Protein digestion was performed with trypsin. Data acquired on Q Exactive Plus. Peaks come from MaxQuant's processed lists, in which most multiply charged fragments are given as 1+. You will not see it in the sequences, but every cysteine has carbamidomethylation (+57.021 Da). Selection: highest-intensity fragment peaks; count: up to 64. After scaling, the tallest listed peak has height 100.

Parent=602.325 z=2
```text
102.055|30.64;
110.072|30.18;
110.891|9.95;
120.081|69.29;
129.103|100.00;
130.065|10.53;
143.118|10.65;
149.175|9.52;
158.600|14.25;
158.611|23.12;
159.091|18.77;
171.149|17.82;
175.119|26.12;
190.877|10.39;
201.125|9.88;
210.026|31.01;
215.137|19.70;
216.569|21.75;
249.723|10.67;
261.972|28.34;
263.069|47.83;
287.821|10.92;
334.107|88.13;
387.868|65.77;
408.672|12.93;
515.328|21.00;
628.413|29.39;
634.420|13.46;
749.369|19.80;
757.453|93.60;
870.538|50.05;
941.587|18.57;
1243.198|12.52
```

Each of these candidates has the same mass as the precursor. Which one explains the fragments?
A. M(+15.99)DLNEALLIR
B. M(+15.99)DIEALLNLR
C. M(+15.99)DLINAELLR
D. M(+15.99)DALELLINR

D; M(+15.99)DALELLINR. Matched b and y fragment ions: 3 for A, 5 for B, 3 for C and 8 for D.

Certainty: 99%
Fragment assignments:
757.45  y6
334.11  b3
870.54  y7
263.07  b2
102.06  imm. E
628.41  y5
175.12  y1
515.33  y4
941.59  y8